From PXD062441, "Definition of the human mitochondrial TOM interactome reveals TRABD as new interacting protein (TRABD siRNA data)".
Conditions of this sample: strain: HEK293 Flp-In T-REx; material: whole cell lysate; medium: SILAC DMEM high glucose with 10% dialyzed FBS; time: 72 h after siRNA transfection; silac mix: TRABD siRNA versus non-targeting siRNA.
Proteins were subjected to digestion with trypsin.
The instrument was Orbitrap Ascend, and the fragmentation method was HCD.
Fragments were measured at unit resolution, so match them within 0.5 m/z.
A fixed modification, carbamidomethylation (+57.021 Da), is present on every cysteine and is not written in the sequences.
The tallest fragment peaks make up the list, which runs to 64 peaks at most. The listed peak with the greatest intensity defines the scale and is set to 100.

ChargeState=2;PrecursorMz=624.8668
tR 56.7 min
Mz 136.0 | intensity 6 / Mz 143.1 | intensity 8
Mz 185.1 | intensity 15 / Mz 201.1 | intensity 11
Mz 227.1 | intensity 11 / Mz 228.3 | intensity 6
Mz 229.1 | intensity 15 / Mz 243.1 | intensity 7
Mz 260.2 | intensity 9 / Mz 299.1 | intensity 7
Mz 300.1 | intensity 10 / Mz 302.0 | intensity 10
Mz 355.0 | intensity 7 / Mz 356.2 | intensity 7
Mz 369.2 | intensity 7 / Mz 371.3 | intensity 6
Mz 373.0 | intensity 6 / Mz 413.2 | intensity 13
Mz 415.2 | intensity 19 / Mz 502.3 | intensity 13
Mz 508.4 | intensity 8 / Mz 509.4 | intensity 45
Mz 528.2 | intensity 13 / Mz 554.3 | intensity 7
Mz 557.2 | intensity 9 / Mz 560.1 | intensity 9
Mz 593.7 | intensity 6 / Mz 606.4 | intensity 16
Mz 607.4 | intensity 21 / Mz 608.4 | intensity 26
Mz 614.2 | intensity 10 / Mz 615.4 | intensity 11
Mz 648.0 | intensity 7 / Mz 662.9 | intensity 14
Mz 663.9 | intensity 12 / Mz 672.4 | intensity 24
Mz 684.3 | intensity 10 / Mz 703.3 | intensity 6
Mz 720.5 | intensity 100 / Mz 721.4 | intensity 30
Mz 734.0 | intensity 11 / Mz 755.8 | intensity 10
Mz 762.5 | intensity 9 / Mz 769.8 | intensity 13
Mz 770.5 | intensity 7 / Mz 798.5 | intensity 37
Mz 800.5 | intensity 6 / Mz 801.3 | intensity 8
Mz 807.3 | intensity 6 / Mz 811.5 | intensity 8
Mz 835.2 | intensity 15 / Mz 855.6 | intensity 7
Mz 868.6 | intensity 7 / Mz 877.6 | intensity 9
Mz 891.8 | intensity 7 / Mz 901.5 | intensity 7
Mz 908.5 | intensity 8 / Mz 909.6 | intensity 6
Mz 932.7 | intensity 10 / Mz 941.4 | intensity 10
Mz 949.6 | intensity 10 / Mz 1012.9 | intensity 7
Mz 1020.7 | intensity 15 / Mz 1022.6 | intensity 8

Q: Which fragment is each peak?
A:
- a2+, 201.1
- b2+, 229.1
- b3+, 300.1
- b4+, 415.2
- y5+, 509.4
- b5+, 528.2
- y6+, 608.4
- y7+, 721.4
- b9+, 908.5
- y9+, 949.6
- y10+, 1020.7

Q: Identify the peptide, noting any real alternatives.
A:
1. LDADLLVPASVK(+8) 99%

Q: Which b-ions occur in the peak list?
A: b2, b3, b4, b5 and b9.

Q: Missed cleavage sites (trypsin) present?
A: It has none.